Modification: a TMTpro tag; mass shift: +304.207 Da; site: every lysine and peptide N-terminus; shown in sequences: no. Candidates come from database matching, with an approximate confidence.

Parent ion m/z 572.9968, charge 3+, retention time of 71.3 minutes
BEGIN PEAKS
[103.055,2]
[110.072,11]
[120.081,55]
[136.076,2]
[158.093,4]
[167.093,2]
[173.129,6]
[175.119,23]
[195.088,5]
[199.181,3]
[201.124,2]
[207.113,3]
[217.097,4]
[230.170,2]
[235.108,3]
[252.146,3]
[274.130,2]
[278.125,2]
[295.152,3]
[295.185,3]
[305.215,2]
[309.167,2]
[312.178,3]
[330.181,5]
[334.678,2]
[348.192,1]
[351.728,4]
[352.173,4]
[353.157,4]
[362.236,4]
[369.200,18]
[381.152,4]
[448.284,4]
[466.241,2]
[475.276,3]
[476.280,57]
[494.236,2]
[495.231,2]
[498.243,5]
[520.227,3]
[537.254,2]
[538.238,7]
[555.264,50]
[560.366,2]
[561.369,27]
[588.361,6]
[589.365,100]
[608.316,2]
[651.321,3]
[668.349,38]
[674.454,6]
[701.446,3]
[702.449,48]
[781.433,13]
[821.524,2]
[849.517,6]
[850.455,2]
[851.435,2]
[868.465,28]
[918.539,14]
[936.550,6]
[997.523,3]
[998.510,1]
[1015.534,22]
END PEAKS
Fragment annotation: 175.12 is y1; 312.18 is y2; 369.20 is y3; 498.24 is y4; 555.26 is y5; 668.35 is y6; 334.68 is y6++; 781.43 is y7; 868.47 is y8; 1015.53 is y9; 362.24 is b1; 476.28 is b2; 589.37 is b3; 702.45 is b4; 849.52 is b5; 936.55 is b6; 158.09 is y1-NH3; 295.15 is y2-NH3; 352.17 is y3-NH3; 537.25 is y5-H2O; 538.24 is y5-NH3; 651.32 is y6-NH3; 850.46 is y8-H2O; 851.44 is y8-NH3; 997.52 is y9-H2O; 998.51 is y9-NH3; 918.54 is b6-H2O; 448.28 is a2; 561.37 is a3; 674.45 is a4; 821.52 is a5; 167.09 is int. GH-CO; 173.13 is int. SL-CO; 195.09 is int. GH; 201.12 is int. SL; 207.11 is int. FS-CO; 217.10 is int. FS-H2O; 235.11 is int. FS; 330.18 is int. LFS-H2O; 348.19 is int. LFS; 381.15 is int. GEGH; 110.07 is Imm-H; 120.08 is Imm-F; 305.22 is tag ion
Proposed peptides:
- GNLLFSLIGEGHR (confidence 99%)
PTMs: only the fixed ones; Chemical formula: C71[13C]7H126N20[15N]2O21; Precursor error: +2.5 ppm; Cleavages seen: 12 of 12; From protein: NHL repeat-containing protein 2 (Nhlrc2, Q8BZW8); Species: Mus musculus; Precursor neutral mass: 1715.969 Da

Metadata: The analysed material came from Mus musculus. Protease: trypsin. The fragmentation method was HCD, and the measurements were made on Orbitrap Exploris 480.